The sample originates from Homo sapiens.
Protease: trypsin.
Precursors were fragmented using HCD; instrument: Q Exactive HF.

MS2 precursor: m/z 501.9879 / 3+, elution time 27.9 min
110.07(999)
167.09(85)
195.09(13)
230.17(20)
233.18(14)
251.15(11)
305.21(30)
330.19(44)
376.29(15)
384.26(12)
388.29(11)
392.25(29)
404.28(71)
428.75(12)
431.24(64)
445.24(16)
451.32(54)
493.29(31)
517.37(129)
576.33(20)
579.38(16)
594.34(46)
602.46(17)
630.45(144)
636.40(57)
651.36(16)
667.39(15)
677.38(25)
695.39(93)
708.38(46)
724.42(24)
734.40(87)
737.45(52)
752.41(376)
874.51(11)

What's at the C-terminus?
Residue: lysine (K).

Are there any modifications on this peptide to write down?
Yes, it carries a TMTpro tag on the N-terminus and a TMTpro tag on K8.

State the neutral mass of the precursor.
The value is 1502.942 Da, the product of (m/z − 1.00728) and 3.

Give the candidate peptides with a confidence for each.
- [TMTpro]-VLLHTGQK[TMTpro] (99%)

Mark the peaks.
110.07 imm(H)
630.45 b3
517.37 b2
404.28 b1
636.40 y3
451.32 y1
737.45 y4
305.21 intact tag
602.46 a3
579.38 y2
376.29 a1
428.75 y5-H2O++
384.26 b4++
874.51 y5
251.15 internal LH